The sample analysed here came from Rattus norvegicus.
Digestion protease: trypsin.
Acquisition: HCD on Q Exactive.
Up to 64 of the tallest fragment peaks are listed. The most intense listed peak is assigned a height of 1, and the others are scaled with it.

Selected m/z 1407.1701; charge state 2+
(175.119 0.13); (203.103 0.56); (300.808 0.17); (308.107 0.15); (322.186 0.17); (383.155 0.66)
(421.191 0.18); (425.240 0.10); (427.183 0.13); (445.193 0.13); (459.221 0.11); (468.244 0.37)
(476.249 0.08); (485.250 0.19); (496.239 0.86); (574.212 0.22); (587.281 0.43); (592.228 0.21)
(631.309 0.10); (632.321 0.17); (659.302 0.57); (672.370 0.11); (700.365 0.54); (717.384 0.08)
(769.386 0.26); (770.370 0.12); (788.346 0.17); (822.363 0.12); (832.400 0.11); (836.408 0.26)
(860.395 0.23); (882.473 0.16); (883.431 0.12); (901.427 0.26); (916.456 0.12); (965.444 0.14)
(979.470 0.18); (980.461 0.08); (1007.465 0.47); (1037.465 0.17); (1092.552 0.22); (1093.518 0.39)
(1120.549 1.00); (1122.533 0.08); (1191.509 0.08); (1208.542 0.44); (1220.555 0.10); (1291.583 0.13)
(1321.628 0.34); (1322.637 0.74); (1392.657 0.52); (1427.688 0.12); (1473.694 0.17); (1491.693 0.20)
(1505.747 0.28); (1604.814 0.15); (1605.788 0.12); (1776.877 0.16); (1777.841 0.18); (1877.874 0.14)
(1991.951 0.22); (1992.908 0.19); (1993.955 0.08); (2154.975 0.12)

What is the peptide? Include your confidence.
(pyro)-QVGDLYYNTGDVLALDQEGFFYFR 0.90

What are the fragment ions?
* 175.119 = y1
* 322.186 = y2
* 383.155 = b4
* 468.244 = a5
* 485.250 = y3
* 496.239 = b5
* 631.309 = a6
* 632.321 = y4
* 659.302 = b6
* 822.363 = b7
* 836.408 = y6
* 965.444 = y7
* 1037.465 = b9
* 1093.518 = y8
* 1191.509 = b11-H2O
* 1208.542 = y9
* 1321.628 = y10
* 1392.657 = y11
* 1505.747 = y12
* 1604.814 = y13
* 1605.788 = b15
* 1776.877 = y15
* 1877.874 = y16
* 1991.951 = y17
* 2154.975 = y18

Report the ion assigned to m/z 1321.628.
The ion at m/z 1321.628 is y10, corresponding to the last 10 residues (LDQEGFFYFR), charge 1+.

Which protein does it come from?
Long-chain fatty acid transport protein 5 (Slc27a5, Q9ES38), residues 525 to 548.

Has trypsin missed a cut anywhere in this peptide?
None.

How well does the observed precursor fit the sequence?
Calculated m/z 1407.1583 implies an error of +8.4 ppm.